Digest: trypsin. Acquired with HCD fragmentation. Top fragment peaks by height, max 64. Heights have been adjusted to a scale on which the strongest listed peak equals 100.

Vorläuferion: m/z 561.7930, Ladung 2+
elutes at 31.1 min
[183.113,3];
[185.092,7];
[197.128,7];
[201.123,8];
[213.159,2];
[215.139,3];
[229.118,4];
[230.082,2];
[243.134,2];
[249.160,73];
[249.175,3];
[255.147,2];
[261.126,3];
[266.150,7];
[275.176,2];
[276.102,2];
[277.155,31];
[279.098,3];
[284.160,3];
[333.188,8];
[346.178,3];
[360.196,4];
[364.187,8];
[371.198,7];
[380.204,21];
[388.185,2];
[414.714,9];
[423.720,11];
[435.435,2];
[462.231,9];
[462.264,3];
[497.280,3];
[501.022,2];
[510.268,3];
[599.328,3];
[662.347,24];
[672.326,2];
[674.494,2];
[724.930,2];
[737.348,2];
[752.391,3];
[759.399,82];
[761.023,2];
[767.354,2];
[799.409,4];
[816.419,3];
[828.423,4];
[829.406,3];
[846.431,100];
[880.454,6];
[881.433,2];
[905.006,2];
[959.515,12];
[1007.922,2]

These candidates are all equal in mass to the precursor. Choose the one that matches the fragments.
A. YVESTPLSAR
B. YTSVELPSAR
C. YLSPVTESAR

The peptide is YLSPVTESAR (C).

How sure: 99%
Peak labels: [(183.113, "int. LS-H2O"), (185.092, "int. SP"), (197.128, "int. PV"), (201.123, "int. LS"), (249.160, "a2"), (266.150, "int. SPV-H2O"), (277.155, "b2"), (284.160, "int. SPV"), (333.188, "y3"), (346.178, "b3-H2O"), (364.187, "b3"), (371.198, "y7-H2O²⁺"), (380.204, "y7²⁺"), (414.714, "y8-H2O²⁺"), (423.720, "y8²⁺"), (462.231, "y4"), (662.347, "y6"), (759.399, "y7"), (828.423, "y8-H2O"), (829.406, "y8-NH3"), (846.431, "y8"), (959.515, "y9")]